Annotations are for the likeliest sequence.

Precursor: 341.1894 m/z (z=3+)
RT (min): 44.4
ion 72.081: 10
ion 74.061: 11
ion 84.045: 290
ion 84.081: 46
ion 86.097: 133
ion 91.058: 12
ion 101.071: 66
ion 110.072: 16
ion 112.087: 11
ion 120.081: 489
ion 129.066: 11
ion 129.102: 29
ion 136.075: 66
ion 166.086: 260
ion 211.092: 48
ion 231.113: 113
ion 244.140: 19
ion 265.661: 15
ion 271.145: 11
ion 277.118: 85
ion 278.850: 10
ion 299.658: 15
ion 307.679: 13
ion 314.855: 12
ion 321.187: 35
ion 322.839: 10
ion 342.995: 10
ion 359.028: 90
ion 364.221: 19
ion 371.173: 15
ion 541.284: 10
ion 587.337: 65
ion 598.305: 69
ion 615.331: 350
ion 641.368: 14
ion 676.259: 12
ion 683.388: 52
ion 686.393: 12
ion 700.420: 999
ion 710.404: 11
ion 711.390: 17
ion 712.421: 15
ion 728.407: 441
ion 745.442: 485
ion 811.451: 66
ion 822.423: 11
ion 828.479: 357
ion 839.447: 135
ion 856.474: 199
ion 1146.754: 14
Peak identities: 166.086 (y1 +F), 244.140 (b2 +RS), 615.331 (b6), 856.474 (b8 +LQ), 277.118 (y2-17), 541.284 (b5-17), 271.145 (b5-17^2), 598.305 (b6-17), 299.658 (b6-17^2), 710.404 (b7-18), 711.390 (b7-17), 839.447 (b8-17), 587.337 (a6), 828.479 (a8), 129.066 (int AG), 84.045 (imm(Q-17)), 86.097 (imm(L/I)), 101.071 (imm(Q)), 112.087 (imm(R-17)), 120.081 (imm(F))
Peptide call: RSSRAGLQF (0.99)
Modified residues: none
Formula: C43H72N16O13
Theoretical neutral mass: 1020.5465 Da
Backbone bonds with an ion: 3 of 8
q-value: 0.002
Measured neutral mass: 1020.546 Da

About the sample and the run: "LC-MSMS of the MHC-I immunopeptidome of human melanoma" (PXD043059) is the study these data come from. The sample comes from Homo sapiens. Conditions of this sample: extract: MHC class I immunoprecipitated peptides. Enzyme field: none; sample not digested. Instrument for these spectra: orbitrap.